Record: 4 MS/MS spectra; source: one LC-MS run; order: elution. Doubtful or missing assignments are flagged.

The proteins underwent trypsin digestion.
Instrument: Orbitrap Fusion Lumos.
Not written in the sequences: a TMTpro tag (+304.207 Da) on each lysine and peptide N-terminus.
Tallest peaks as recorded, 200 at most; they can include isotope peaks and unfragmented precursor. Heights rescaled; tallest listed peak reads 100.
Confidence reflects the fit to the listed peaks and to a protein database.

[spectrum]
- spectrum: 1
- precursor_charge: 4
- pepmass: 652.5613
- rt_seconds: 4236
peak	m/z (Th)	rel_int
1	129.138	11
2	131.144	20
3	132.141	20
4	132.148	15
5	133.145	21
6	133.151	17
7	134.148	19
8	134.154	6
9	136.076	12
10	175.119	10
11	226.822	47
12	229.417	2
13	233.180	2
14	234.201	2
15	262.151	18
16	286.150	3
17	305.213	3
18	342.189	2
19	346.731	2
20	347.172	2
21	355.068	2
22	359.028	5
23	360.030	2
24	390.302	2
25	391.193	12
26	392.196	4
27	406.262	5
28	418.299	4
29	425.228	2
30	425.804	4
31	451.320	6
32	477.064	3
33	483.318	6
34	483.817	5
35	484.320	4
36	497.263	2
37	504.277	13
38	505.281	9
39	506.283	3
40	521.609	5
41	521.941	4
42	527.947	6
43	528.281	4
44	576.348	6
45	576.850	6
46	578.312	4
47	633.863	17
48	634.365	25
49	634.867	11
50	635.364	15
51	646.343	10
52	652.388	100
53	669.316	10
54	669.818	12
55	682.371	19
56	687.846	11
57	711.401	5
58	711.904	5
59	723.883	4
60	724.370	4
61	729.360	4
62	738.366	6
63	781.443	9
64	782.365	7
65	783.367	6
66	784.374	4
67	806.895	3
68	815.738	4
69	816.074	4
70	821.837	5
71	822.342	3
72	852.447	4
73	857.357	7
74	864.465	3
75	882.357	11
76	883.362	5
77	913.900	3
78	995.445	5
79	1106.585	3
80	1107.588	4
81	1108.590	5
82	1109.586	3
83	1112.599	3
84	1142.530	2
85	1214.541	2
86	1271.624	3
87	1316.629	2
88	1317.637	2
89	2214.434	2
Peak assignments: 175.119 (y1), 262.151 (y2), 882.357 (y8), 995.445 (y9), 821.837 (y15++), 857.357 (y16++), 913.900 (y17++), 406.262 (b1), 682.371 (b3), 781.443 (b4), 806.895 (b12++), 305.213 (tag ion), 129.138 (reporter), 131.144 (reporter), 132.141 (reporter), 132.148 (reporter), 133.145 (reporter), 133.151 (reporter), 134.148 (reporter), 134.154 (reporter), 822.342 (y15++ iso1), 883.362 (y8 iso1)
Proposed sequence: TFEVLATNGDTHLGGEDFDSR + a sodium ion in place of a proton (+21.982 Da) (site open)
Est. probability: 40%

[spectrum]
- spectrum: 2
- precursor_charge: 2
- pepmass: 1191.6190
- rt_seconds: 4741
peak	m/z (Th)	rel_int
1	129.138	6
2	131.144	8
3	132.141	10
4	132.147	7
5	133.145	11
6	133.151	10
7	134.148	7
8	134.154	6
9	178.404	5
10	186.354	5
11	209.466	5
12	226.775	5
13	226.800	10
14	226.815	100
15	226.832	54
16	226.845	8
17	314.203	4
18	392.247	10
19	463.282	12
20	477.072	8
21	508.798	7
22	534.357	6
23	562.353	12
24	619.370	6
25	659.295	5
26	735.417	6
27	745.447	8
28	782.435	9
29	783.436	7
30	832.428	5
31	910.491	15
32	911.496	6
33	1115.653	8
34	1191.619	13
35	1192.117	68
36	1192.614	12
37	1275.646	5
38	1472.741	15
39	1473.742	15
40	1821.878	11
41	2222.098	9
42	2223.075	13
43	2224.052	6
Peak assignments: 832.428 (y7), 1472.741 (y13), 392.247 (b1), 463.282 (b2), 562.353 (b3), 619.370 (b4), 782.435 (b5), 910.491 (b6), 534.357 (a3), 1191.619 (p++), 129.138 (reporter), 131.144 (reporter), 132.141 (reporter), 132.147 (reporter), 133.145 (reporter), 133.151 (reporter), 134.148 (reporter), 134.154 (reporter), 783.436 (b5 iso1), 911.496 (b6 iso1), 1473.742 (y13 iso1)
Proposed sequence: SAVGYQPTLAEEMGVLQER
Est. probability: 90%
Monoisotopic mass: 2381.2222 Da | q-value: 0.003

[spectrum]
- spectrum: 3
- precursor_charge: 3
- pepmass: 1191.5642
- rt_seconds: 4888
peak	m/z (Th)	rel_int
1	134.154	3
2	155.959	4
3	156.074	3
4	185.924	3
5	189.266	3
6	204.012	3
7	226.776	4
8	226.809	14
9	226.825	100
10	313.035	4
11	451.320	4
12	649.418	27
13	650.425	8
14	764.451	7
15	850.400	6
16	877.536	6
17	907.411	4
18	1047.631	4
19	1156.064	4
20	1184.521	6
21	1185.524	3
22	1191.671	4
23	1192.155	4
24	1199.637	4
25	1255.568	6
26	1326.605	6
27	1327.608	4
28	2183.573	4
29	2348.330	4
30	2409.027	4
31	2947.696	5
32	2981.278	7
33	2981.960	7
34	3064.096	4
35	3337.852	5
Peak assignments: 451.320 (y1), 649.418 (y3), 764.451 (y4), 877.536 (y5), 1047.631 (y7), 850.400 (b6), 907.411 (b7), 1184.521 (b9), 1255.568 (b10), 1326.605 (b11), 134.154 (reporter), 650.425 (y3 iso1), 1185.524 (b9 iso1), 1327.608 (b11 iso1)
Proposed sequence: GGD(-18.01)GNYGYNAATEEYGNMIDM(+15.99)GILDPTK
Est. probability: 20%
Alternatives: GGD(-18.01)GNYGYNAATEEYGNM(+15.99)IDMGILDPTK [20%]

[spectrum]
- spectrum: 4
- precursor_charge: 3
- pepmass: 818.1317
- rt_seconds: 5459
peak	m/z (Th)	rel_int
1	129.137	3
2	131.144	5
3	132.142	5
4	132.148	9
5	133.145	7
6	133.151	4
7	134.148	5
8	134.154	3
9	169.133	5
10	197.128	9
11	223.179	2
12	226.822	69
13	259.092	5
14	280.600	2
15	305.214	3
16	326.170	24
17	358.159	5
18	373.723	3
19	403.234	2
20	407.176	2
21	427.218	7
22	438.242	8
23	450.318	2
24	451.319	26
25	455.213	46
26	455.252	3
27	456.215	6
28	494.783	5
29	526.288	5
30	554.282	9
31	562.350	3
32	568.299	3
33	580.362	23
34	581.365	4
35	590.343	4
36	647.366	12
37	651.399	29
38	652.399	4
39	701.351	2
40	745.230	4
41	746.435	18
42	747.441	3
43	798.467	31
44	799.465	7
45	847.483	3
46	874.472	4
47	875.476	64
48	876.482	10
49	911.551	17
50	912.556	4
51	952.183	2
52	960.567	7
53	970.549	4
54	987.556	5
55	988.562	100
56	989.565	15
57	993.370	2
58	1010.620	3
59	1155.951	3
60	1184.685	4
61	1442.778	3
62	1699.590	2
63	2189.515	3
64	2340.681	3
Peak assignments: 451.319 (y1), 580.362 (y2), 651.399 (y3), 798.467 (y4), 911.551 (y5), 1010.620 (y6), 590.343 (b3), 647.366 (b4), 746.435 (b5), 875.476 (b6), 988.562 (b7), 1184.685 (b9), 1442.778 (b11), 970.549 (b7-H2O), 562.350 (a3), 847.483 (a6), 960.567 (a7), 169.133 (int PV-CO), 197.128 (int PV), 259.092 (int EE), 326.170 (int PVE), 358.159 (int VEE), 455.213 (int PVEE), 554.282 (int PVEEV), 305.214 (tag ion), 129.137 (reporter), 131.144 (reporter), 132.142 (reporter), 132.148 (reporter), 133.145 (reporter), 133.151 (reporter), 134.148 (reporter), 134.154 (reporter), 456.215 (int PVEE iso1), 581.365 (y2 iso1), 652.399 (y3 iso1), 747.441 (b5 iso1), 799.465 (y4 iso1), 876.482 (b6 iso1), 912.556 (y5 iso1), 989.565 (b7 iso1)
Proposed sequence: GDLGVEIPVEEVIFAQ(+0.98)K
Est. probability: 99%
Monoisotopic mass: 2451.3758 Da | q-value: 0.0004